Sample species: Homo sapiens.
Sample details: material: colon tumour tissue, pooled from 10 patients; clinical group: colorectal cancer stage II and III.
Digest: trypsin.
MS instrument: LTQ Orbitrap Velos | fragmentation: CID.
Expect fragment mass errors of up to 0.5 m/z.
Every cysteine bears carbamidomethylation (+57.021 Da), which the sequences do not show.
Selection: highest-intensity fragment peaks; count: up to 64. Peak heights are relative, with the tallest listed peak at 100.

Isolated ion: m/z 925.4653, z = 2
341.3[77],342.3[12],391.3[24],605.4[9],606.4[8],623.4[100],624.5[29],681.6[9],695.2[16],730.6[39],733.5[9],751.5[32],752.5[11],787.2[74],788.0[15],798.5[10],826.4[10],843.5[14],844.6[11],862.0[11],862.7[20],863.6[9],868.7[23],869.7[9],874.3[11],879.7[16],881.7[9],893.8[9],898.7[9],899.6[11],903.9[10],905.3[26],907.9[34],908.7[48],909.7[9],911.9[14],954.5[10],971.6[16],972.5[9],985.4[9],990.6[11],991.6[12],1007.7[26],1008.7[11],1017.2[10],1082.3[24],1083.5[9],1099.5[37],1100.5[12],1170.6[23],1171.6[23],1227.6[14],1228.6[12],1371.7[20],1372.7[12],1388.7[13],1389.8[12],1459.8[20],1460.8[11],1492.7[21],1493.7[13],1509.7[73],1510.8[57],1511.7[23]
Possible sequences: {"NYLAW(+31.99)YQQKPGQPPK": 0.90}
Calculated mass: 1848.9159 Da | Precursor mass error: +0.1 ppm | Matched intensity: 66% | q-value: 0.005 | Source protein: Immunoglobulin kappa variable 4-1 (IGKV4-1, P06312) | Position in protein: 57-71 | Order not fixed by the main ion series: P10-Q12, P13-K15
Interpreted peaks:
| m/z | ion |
|---|---|
| 341.3 | y3 |
| 623.4 | y6 |
| 751.5 | y7 |
| 879.7 | y8 |
| 1007.7 | y9 |
| 1170.6 | y10 |
| 1388.7 | y11 |
| 1459.8 | y12 |
| 730.6 | y12++ |
| 787.2 | y13++ |
| 868.7 | y14++ |
| 391.3 | b3 |
| 971.6 | b7 |
| 1099.5 | b8 |
| 1227.6 | b9 |
| 1509.7 | b12 |
| 605.4 | y6-H2O |
| 990.6 | y9-NH3 |
| 1371.7 | y11-NH3 |
| 826.4 | b6-NH3 |
| 954.5 | b7-NH3 |
| 1492.7 | b12-NH3 |
| 624.5 | y6 isotope |
| 752.5 | y7 isotope |
| 972.5 | b7 isotope |
| 1008.7 | y9 isotope |
| 1100.5 | b8 isotope |
| 1228.6 | b9 isotope |
| 1372.7 | y11-NH3 isotope |
| 1389.8 | y11 isotope |
| 1460.8 | y12 isotope |
| 1493.7 | b12-NH3 isotope |
| 1510.8 | b12 isotope |